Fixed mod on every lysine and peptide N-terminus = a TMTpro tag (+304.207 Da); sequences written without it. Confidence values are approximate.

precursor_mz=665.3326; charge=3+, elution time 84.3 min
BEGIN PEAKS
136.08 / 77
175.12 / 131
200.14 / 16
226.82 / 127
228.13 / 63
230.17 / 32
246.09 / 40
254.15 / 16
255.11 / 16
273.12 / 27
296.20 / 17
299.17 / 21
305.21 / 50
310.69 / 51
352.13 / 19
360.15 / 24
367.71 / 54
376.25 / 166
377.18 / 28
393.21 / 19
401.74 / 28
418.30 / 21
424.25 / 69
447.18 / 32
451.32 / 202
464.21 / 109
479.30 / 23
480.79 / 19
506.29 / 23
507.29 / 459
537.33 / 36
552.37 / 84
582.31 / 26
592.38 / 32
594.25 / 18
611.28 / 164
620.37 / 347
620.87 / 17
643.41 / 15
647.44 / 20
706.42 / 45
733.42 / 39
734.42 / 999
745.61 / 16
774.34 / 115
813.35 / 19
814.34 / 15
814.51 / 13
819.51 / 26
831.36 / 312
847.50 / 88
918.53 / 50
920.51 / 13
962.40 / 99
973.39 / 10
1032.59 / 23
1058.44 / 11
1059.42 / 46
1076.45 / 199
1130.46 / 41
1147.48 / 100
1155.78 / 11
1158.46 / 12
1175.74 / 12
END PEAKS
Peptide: AMLNIANMGYFSSDR [almost certain, 99%]
Modifications: only the fixed ones | Molecular formula: C80[13C]7H137N21[15N]2O26S2 | Monoisotopic mass: 1992.9722 Da | Mass error: +1.9 ppm | Matched intensity: 80% | Measured neutral mass: 1992.976 Da
Peak labels:
Imm-Y: 136.08
y1: 175.12
int(LN-CO): 200.14
int(LN): 228.13
int(NM): 246.09
y2-NH3: 273.12
int(NIA): 299.17
whole tag: 305.21
int(MGY): 352.13
y3-NH3: 360.15
b1: 376.25
y3: 377.18
y4-NH3: 447.18
y4: 464.21
a2: 479.30
b2: 507.29
a3: 592.38
y5-NH3: 594.25
y5: 611.28
b3: 620.37
a4: 706.42
b4: 734.42
y6: 774.34
y7-H2O: 813.35
y7-NH3: 814.34
a5: 819.51
y7: 831.36
b5: 847.50
b6: 918.53
y8: 962.40
b7: 1032.59
y9-H2O: 1058.44
y9-NH3: 1059.42
y9: 1076.45
y10-NH3: 1130.46
y10: 1147.48

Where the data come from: The digesting enzyme was trypsin. Data acquired on Orbitrap Fusion Lumos.